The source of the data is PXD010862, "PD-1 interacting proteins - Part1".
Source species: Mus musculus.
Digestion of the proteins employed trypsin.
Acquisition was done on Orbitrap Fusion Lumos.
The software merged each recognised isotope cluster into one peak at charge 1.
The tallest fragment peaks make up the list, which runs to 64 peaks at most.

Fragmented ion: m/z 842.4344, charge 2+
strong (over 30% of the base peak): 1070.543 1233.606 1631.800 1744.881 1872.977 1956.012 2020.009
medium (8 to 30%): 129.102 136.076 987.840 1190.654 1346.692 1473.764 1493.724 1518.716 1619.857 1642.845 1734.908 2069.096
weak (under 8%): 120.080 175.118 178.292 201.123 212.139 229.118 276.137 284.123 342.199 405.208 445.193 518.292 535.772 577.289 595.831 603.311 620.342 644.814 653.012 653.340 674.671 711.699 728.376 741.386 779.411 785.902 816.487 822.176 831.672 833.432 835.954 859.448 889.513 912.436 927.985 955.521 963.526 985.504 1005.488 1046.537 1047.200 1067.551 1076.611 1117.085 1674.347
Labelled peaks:
  175.12 y1 +R
  405.21 y3 +TE
  518.29 y4 +L
  816.49 y6 +K[Carbamidomethyl]I
  963.53 y7 +M[Oxidation]
  1076.61 y8 +L
  620.34 y9^2 +Y
  728.38 y11^2 +TD
  229.12 b2 +DL
  445.19 b4 +TD
  201.12 a2
  833.43 p-18^2
  136.08 imm(Y)
Call: DLTDYLM[Oxidation]K[Carbamidomethyl]ILTER
Conf.: weak, 40%